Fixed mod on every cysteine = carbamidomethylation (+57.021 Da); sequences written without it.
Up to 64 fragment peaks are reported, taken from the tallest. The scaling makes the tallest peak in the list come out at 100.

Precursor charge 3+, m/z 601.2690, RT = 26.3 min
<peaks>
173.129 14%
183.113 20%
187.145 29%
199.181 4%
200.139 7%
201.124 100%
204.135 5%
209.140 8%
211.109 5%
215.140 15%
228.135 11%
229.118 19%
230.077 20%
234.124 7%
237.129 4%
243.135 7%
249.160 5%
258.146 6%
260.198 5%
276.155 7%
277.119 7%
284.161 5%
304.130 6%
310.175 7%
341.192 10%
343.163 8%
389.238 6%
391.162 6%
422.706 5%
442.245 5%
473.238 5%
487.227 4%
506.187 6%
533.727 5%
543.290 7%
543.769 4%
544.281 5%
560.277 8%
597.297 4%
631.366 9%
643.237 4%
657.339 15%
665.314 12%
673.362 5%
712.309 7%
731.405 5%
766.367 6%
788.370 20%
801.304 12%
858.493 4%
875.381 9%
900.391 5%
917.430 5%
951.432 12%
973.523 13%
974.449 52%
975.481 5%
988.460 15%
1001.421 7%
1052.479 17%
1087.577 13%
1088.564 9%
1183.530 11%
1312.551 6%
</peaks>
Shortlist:
1) IDNFEMTYMNTTHGK	almost certain
Modifications: none
Calculated mass: 1800.7811 Da
Bond coverage: 12 of 14
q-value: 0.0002
Neutral mass: 1800.785 Da
Peak annotations: a2+ 201.124, y2+ 204.135, b2-H2O+ 211.109, b2+ 229.118, y3+ 341.192, b3+ 343.163, int NFE 391.162, y4+ 442.245, int DNFE 506.187, y5+ 543.290, y6+ 657.339, y7+ 788.370, y8+ 951.432, y9+ 1052.479, y10+ 1183.530, y11+ 1312.551

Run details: Biotin labelling (50 µM); streptavidin bead enrichment; SP3 tryptic digestion; nanoLC on HSS-T3 C18 with a 40-min gradient; Orbitrap Exploris 480 positive-mode DDA Top10; label-free quantification in MaxQuant; three technical replicates. Recorded for this sample: organism: Plasmodium falciparum; strain: NF54; extract: streptavidin pull-down of biotinylated proteins; method: nanoLC-MS/MS Orbitrap Exploris 480 DDA positive mode. Proteins were digested with trypsin. The peptide ions were fragmented by HCD.